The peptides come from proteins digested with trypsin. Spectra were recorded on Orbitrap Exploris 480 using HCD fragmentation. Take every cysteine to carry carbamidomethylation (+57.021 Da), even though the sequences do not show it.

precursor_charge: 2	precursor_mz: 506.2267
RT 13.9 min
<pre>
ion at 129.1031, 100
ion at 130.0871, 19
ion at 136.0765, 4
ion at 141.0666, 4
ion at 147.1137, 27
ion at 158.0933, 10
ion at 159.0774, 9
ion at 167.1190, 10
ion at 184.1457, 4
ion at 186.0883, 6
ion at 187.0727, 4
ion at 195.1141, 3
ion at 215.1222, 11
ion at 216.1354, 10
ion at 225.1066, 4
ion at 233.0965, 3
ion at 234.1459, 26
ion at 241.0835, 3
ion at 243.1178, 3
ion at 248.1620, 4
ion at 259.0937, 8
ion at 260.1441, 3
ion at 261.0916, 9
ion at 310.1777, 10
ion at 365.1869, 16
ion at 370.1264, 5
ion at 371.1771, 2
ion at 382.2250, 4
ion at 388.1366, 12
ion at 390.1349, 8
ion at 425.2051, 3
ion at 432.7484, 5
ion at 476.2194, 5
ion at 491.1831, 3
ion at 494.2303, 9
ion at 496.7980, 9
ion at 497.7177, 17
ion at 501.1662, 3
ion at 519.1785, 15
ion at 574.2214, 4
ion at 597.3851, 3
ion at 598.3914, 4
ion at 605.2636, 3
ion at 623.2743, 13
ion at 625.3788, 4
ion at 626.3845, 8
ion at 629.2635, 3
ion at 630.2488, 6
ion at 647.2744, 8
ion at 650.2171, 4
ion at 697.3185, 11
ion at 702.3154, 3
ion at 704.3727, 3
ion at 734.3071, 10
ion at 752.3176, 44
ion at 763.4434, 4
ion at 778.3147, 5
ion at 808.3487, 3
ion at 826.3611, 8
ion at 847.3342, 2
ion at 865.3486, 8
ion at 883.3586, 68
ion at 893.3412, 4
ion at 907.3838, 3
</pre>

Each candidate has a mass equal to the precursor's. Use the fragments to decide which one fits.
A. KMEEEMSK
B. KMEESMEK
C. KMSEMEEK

A = KMEEEMSK.

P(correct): 99%
Peak labels: 129.10 is y1-H2O, 130.09 is y1-NH3, 147.11 is y1, 216.14 is y2-H2O, 233.10 is int(ME-CO), 234.15 is y2, 241.08 is int(EE-H2O), 243.12 is b2-NH3, 259.09 is int(EE), 260.14 is b2, 261.09 is int(ME), 365.19 is y3, 370.13 is int(EEE-H2O), 371.18 is b3-H2O, 388.14 is int(EEE), 390.13 is int(MEE), 476.22 is y4-H2O, 494.23 is y4, 497.72 is parent-NH3++, 519.18 is int(MEEE), 605.26 is y5-H2O, 623.27 is y5, 629.26 is b5-H2O, 630.25 is b5-NH3, 647.27 is b5, 734.31 is y6-H2O, 752.32 is y6, 778.31 is b6, 847.33 is b7-H2O, 865.35 is b7, 883.36 is y7